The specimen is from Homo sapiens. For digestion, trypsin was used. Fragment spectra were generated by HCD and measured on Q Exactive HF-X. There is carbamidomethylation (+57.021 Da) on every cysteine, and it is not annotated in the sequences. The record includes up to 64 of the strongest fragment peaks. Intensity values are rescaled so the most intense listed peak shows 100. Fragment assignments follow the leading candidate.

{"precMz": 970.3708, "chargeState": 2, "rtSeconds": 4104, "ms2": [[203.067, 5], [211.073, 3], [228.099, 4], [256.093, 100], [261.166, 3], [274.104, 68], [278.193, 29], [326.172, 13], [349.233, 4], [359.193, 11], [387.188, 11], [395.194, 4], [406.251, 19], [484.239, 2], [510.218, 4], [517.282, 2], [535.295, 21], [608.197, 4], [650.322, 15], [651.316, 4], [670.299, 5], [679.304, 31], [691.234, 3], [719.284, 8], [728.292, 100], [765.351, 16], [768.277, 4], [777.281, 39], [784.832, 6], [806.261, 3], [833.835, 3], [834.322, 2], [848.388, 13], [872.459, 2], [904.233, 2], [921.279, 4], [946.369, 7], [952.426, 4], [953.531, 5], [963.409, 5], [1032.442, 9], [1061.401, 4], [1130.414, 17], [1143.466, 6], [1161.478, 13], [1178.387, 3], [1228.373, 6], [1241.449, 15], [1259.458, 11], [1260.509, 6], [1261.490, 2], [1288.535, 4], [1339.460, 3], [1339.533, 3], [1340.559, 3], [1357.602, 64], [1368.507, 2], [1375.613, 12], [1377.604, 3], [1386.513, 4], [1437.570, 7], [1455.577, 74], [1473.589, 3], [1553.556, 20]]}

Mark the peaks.
278.193 -> y2 +PR(+6.02), 349.233 -> y3 +A, 406.251 -> y4 +G, 535.295 -> y5 +E, 650.322 -> y6 +D, 765.351 -> y7 +D, 946.369 -> y8 +T(+79.97), 1061.401 -> y9 +D, 1553.556 -> y13, 777.281 -> y13(2+), 203.067 -> b2 +DS, 274.104 -> b3 +A, 387.188 -> b4 +I, 484.239 -> b5 +P, 261.166 -> y2-NH3, 517.282 -> y5-H2O, 848.388 -> y8-H3PO4, 963.409 -> y9-H3PO4, 1130.414 -> y10-H3PO4, 1259.458 -> y11-H3PO4, 1455.577 -> y13-H3PO4, 728.292 -> y13-H3PO4(2+), 768.277 -> y13-H2O(2+), 784.832 -> y14-H3PO4(2+), 256.093 -> b3-H2O, 359.193 -> a4, 326.172 -> PVE internal, 608.197 -> PVES(+79.97)D internal

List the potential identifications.
- DSAIPVES(+79.97)DT(+79.97)DDEGAPR(+6.02) | 99%